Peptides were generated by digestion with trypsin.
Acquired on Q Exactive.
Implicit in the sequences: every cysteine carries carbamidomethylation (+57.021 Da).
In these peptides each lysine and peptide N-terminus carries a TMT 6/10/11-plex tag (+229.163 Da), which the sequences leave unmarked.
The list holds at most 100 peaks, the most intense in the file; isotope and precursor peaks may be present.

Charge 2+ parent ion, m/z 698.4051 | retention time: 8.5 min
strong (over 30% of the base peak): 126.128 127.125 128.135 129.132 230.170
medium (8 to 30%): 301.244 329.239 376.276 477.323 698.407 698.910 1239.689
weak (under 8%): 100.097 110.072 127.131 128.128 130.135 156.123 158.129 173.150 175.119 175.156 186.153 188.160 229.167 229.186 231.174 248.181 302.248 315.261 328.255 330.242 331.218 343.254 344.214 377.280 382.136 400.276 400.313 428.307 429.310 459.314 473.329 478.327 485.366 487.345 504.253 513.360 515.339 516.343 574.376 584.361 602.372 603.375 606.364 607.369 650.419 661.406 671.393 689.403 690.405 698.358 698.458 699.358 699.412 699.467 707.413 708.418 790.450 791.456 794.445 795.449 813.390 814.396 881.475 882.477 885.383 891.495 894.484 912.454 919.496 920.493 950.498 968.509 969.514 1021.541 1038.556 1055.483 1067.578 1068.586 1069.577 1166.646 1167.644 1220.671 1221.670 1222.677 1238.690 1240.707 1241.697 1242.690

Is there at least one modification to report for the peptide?
The answer is no.

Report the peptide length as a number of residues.
The peptide has 9 residues.

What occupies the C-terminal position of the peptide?
Lysine (K).

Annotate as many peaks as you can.
376.276 y1 +K, 477.323 y2 +T, 606.364 y3 +E, 707.413 y4 +T, 794.445 y5 +S, 881.475 y6 +S, 968.509 y7 +S, 1067.578 y8 +V, 329.239 b1 +V, 428.307 b2 +V, 515.339 b3 +S, 602.372 b4 +S, 689.403 b5 +S, 790.450 b6 +T, 919.496 b7 +E, 459.314 y2-18, 950.498 y7-18, 584.361 b4-18, 671.393 b5-18, 301.244 a1, 400.313 a2, 487.345 a3, 574.376 a4, 661.406 a5, 891.495 a7, 698.407 precursor^2, 230.170 tag ion, 126.128 tag reporter, 127.125 tag reporter, 127.131 tag reporter, 128.128 tag reporter, 128.135 tag reporter, 129.132 tag reporter, 130.135 tag reporter, 231.174 tag ion isotope, 302.248 a1 isotope, 330.242 b1 isotope, 377.280 y1 isotope, 429.310 b2 isotope, 478.327 y2 isotope, 516.343 b3 isotope, 603.375 b4 isotope, 607.369 y3 isotope, 690.405 b5 isotope, 698.910 precursor^2 isotope, 699.412 precursor^2 2nd isotope, 708.418 y4 isotope, 791.456 b6 isotope, 795.449 y5 isotope, 882.477 y6 isotope, 920.493 b7 isotope, 969.514 y7 isotope, 1068.586 y8 isotope

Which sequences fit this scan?
VVSSSTETK [confident]

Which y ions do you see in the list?
y1, y2, y3, y4, y5, y6, y7 and y8.

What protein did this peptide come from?
Keratin, type I cytoskeletal 18 (krt18, Q7ZTS4), residues 419 to 427; it is shared, with other genes numbering 1.

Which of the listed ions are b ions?
b1, b2, b3, b4, b5, b6 and b7.